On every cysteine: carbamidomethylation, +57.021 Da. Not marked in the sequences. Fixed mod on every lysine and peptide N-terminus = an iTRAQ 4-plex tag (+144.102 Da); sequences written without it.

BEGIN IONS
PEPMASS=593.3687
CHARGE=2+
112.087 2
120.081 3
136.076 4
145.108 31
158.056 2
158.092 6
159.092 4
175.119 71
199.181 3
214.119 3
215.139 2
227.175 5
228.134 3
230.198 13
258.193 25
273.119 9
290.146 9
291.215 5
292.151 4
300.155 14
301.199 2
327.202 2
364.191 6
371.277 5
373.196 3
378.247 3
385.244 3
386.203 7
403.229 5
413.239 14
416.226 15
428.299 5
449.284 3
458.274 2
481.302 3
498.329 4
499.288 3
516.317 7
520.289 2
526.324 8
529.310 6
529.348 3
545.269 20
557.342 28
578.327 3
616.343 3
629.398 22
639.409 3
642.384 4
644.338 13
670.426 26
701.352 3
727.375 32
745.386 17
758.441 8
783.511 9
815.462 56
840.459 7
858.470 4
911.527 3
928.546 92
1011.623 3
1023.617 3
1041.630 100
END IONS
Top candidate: LLGELLLDR [70%]; or LLGELILDR [30%]
I/L variants: identical fragment masses.
Peak identities, taking the likeliest candidate: 175.119 (y1), 290.146 (y2), 403.229 (y3), 516.317 (y4), 629.398 (y5), 758.441 (y6), 815.462 (y7), 928.546 (y8), 258.193 (b1), 371.277 (b2), 428.299 (b3), 557.342 (b4), 670.426 (b5), 783.511 (b6), 1011.623 (b8), 158.092 (y1-NH3), 273.119 (y2-NH3), 386.203 (y3-NH3), 499.288 (y4-NH3), 911.527 (y8-NH3), 230.198 (a1), 529.348 (a4), 199.181 (int. LL-CO), 227.175 (int. LL), 300.155 (int. LGE), 413.239 (int. LGEL), 112.087 (imm R-NH3), 145.108 (cleaved tag)

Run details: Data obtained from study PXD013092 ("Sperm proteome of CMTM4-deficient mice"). The origin of the sample is Mus musculus. Recorded for this sample: material: sperm; itraq mix: Cmtm4 knockout and wild type. The peptides come from proteins digested with trypsin. Instrument for these spectra: Q Exactive.